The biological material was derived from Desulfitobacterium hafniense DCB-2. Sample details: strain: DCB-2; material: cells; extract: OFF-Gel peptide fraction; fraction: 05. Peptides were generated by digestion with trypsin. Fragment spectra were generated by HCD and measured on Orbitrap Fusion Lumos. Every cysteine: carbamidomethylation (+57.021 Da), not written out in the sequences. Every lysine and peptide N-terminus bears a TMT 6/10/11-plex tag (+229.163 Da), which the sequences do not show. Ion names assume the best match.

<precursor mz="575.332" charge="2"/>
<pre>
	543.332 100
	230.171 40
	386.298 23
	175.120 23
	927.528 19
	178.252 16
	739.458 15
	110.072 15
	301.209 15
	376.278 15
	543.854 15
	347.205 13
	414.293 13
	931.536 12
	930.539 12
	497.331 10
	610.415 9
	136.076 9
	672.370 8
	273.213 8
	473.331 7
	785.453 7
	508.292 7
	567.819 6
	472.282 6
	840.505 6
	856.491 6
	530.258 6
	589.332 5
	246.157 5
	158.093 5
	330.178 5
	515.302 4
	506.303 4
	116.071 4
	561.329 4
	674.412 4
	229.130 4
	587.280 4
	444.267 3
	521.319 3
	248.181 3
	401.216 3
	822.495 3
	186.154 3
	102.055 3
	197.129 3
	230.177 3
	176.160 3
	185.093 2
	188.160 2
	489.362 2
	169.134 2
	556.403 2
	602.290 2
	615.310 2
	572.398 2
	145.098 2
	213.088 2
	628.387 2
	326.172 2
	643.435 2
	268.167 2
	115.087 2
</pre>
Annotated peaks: y1 at 175.120; y2 at 246.157; y3 at 347.205; y5 at 589.332; b1 at 301.209; b2 at 414.293; b3 at 561.329; b4 at 674.412; y1-NH3 at 158.093; y2-NH3 at 229.130; y3-NH3 at 330.178; y6-CH4SO at 672.370; b3-CH4SO at 497.331; b4-CH4SO at 610.415; b5-CH4SO at 739.458; b5-H2O at 785.453; b6-CH4SO at 840.505; a1 at 273.213; a2 at 386.298; precursor-CH4SO++ at 543.332; imm. E at 102.055; intact tag at 230.171
Plausible peptides:
#1 AIM[Oxidation]LETAR, 0.99
Mods: oxidation on M3; Chemical formula: C46[13C]4H89N12[15N]O15S; Matched intensity: 59%; Bond coverage: 7 of 7; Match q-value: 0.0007; Order not shown by the fragments: none